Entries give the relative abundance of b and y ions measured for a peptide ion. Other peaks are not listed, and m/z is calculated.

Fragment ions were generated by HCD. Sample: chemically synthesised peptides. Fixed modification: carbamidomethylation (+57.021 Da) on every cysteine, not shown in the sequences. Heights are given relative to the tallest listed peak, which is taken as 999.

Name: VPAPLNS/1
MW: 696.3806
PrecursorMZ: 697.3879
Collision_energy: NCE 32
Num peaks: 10
197.128 160 b2
220.093 250 y2
268.166 100 b3
333.177 60 y3
365.218 70 b4
430.230 999 y4
478.302 100 b5
501.267 130 y5
592.345 90 b6
598.320 260 y6

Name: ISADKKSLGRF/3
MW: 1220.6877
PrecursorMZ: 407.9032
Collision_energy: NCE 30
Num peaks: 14
166.086 20 y1
201.123 50 b2
354.214 20 y6++
379.209 80 y3
387.187 10 b4
418.261 240 y7++
475.775 110 y8++
492.293 60 y4
511.293 190 y9++
554.809 999 y10++
579.325 360 y5
707.420 260 y6
835.515 30 y7
950.542 20 y8

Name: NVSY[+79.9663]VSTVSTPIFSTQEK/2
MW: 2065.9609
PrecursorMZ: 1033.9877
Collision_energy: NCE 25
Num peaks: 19
214.119 150 b2
301.151 30 b3
505.262 30 y4
544.180 200 b4
592.294 130 y5
643.249 320 b5
730.281 60 b6
739.362 160 y6
831.328 30 b7
927.432 20 y16++
930.397 100 b8
949.499 480 y8
976.966 20 y17++
1050.547 190 y9
1137.579 999 y10
1236.647 170 y11
1337.695 120 y12
1424.727 320 y13
1523.795 140 y14

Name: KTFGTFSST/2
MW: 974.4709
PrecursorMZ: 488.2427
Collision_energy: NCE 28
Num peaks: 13
120.066 999 y1
207.098 609 y2
230.150 130 b2
294.130 70 y3
377.218 80 b3
385.198 40 b7++
434.240 30 b4
441.198 50 y4
535.287 210 b5
682.356 260 b6
746.336 20 y7
769.388 350 b7
856.420 220 b8

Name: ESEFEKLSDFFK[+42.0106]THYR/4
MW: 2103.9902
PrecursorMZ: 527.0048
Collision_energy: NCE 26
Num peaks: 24
175.119 40 y1
217.082 60 b2
288.648 30 y4++
298.492 10 y6+++
338.182 80 y2
347.515 70 y7+++
373.701 100 y5++
414.868 20 y9+++
447.235 390 y6++
475.241 90 y3
495.261 360 y11+++
520.769 549 y7++
538.275 260 y12+++
576.289 230 y4
578.283 549 y8++
587.298 999 y13+++
621.799 799 y9++
630.312 310 y14+++
659.323 180 y15+++
678.341 290 y10++
742.388 110 y11++
746.394 150 y5
806.910 40 y12++
893.463 80 y6

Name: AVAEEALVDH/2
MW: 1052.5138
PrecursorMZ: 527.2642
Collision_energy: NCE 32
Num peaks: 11
156.077 330 y1
171.113 799 b2
242.150 260 b3
271.104 659 y2
370.172 480 y3
483.256 220 y4
554.293 300 y5
683.336 450 y6
684.356 120 b7
812.378 270 y7
883.416 999 y8

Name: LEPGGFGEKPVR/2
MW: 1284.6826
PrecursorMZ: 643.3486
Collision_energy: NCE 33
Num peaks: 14
175.119 30 y1
243.134 60 b2
371.240 60 y3
416.737 20 y7++
445.248 60 y8++
473.759 110 y9++
499.335 60 y4
522.285 999 y10++
628.378 20 y5
685.399 100 y6
832.468 30 y7
889.489 50 y8
946.510 110 y9
1043.563 190 y10

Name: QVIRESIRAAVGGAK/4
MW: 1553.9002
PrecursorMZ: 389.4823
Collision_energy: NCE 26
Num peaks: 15
147.113 444 y1
218.150 111 y2
275.171 111 y3
332.193 500 y4
365.222 55 y8++
405.570 999 y12+++
421.764 139 y9++
431.261 55 y5
443.265 888 y13+++
465.280 194 y10++
470.272 250 b14+++
476.288 389 y14+++
529.801 111 y11++
640.875 28 b12++
669.386 55 b13++

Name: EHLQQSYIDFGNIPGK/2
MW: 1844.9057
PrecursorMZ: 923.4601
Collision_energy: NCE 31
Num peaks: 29
147.113 60 y1
204.134 80 y2
267.109 330 b2
301.187 999 y3
380.193 250 b3
414.271 60 y4
508.251 90 b4
528.314 10 y5
585.336 60 y6
636.310 70 b5
659.807 10 b11++
723.342 40 b6
732.404 90 y7
773.370 20 b13++
847.431 60 y8
858.939 30 y15++
886.405 50 b7
960.515 40 y9
999.489 60 b8
1114.516 70 b9
1123.578 40 y10
1210.610 80 y11
1261.585 50 b10
1318.606 10 b11
1338.669 50 y12
1432.649 70 b12
1466.727 50 y13
1545.733 80 b13
1579.812 30 y14

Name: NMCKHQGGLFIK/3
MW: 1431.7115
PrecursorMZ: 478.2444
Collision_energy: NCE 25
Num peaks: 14
147.113 272 y1
246.091 91 b2
260.197 45 y2
400.171 91 b6++
450.259 136 y8++
513.734 45 b9++
514.306 91 y9++
587.268 182 b10++
594.321 999 y10++
634.392 182 y6
643.810 91 b11++
659.842 363 y11++
762.451 91 y7
899.510 91 y8